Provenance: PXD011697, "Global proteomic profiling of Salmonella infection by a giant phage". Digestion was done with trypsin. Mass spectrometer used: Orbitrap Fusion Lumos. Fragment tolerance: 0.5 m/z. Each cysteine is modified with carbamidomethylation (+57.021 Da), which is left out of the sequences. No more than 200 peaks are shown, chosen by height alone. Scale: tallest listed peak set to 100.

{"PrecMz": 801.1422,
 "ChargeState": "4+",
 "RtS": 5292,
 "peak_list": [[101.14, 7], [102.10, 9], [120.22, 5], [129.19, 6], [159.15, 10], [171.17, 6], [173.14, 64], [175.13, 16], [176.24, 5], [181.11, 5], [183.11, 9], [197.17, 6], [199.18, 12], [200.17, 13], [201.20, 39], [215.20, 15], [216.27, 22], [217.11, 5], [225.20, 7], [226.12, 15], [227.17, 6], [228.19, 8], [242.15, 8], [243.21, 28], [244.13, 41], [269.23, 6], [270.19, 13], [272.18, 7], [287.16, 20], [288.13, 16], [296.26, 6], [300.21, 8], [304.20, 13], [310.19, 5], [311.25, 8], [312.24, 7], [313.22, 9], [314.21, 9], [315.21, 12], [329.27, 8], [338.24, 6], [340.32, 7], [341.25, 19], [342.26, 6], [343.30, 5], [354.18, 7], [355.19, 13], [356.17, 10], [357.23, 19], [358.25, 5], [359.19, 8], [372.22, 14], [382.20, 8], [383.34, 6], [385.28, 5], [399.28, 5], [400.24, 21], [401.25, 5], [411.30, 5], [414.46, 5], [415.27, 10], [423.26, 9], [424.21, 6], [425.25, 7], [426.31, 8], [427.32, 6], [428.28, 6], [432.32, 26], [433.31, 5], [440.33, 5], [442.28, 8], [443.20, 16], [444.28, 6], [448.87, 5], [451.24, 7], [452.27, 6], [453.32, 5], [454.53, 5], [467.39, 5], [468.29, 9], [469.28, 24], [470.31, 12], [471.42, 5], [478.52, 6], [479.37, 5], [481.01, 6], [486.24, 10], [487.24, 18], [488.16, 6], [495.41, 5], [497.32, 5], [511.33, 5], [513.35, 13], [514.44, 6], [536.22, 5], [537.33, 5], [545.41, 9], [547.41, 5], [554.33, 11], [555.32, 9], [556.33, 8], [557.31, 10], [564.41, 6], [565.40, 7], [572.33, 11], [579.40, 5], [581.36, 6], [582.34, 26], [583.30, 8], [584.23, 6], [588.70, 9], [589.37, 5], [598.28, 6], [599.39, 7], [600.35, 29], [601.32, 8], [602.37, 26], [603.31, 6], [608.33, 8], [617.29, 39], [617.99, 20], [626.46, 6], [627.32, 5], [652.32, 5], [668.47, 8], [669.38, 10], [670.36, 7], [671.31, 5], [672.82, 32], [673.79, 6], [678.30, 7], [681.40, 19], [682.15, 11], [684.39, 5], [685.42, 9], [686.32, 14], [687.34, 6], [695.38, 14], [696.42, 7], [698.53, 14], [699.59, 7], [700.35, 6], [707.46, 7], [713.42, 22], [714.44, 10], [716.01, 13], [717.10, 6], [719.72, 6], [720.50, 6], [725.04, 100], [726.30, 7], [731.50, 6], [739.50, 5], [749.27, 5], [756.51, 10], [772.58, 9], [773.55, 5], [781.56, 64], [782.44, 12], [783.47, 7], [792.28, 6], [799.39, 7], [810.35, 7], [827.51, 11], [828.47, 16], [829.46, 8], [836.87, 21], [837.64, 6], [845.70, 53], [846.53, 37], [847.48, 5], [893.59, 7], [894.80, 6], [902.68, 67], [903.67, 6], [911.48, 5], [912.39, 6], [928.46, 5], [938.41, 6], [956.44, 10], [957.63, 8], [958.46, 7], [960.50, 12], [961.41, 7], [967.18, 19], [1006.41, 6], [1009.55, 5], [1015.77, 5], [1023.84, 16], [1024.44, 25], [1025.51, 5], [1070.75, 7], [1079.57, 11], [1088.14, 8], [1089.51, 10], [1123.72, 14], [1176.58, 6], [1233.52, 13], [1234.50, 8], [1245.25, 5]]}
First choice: SLSAQLINEAQNELELSQGSEDNEGIKER (secure, 99%)
Modified residues: none; Molecular formula: C131H217N39O54; Calculated mass: 3200.5433 Da; Error: -1.1 ppm; Intensity explained: 43%; Precursor neutral mass: 3200.540 Da; Order taken from the database: S1-L2, S3-A4, A10-N12
Fragment annotation: a2 173.14 | y1 175.13 | b2-H2O 183.11 | b2 201.20 | b5++ 244.13 | b3-H2O 270.19 | y2-NH3 287.16 | y2 304.20 | b4-H2O 341.25 | b4 359.19 | y3-NH3 415.27 | y7++ 423.26 | y3 432.32 | y3 13C 433.31 | b5-H2O 469.28 | b5 487.24 | b5 13C 488.16 | y4 545.41 | a6 572.33 | b6-H2O 582.34 | b6 600.35 | b6 13C 601.32 | y5 602.37 | y5 13C 603.31 | y11++ 617.29 | y12++ 681.40 | a7 685.42 | b7 713.42 | y13++ 725.04 | y6 731.50 | b14++ 756.51 | y14++ 781.56 | b8 827.51 | y7-NH3 828.47 | y7-NH3 13C 829.46 | y15++ or y7 845.70 | y16++ 902.68 | b9 956.44 | y8 960.50 | y8 13C 961.41 | y17++ 967.18 | b10-H2O 1009.55 | y9 1089.51 | y20++ 1123.72 | y10 1176.58 | y11 1233.52 | y11 13C 1234.50